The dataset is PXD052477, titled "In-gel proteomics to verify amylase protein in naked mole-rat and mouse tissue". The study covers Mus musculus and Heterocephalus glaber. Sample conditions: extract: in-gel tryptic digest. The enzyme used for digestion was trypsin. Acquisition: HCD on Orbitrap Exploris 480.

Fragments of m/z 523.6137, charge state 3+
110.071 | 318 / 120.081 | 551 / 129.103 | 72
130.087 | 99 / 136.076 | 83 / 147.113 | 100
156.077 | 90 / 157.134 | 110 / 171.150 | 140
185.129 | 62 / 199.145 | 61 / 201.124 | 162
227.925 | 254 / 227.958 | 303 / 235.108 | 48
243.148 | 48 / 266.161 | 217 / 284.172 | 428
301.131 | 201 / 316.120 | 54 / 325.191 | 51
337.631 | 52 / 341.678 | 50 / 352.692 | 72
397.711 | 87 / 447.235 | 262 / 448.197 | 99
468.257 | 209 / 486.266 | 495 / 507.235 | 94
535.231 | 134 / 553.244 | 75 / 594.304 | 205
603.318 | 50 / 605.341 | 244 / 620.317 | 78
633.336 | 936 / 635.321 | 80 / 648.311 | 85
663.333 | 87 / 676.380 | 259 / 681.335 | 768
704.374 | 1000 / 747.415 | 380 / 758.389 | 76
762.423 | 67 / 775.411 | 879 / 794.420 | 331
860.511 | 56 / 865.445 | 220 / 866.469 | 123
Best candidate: RELSFAALSFYHK - 99%
Molecular formula: C74H109N19O19
Precursor mass error: +2.9 ppm
Matched intensity: 81%
Neutral mass: 1567.819 Da
Fragment annotation:
  110.071 Imm-H
  120.081 Imm-F
  129.103 y1-18
  130.087 y1-17
  136.076 Imm-Y
  147.113 y1
  157.134 AL-28 internal
  185.129 AL internal
  201.124 LS internal
  235.108 SF internal
  266.161 y2-18
  284.172 y2
  301.131 YH internal
  352.692 b6^2+
  397.711 y6^2+
  447.235 y3
  448.197 FYH internal
  468.257 b4-18
  486.266 b4
  535.231 SFYH internal
  594.304 y4
  605.341 a5
  633.336 b5
  676.380 a6
  681.335 y5
  704.374 b6
  747.415 a7
  758.389 b7-17
  775.411 b7
  794.420 y6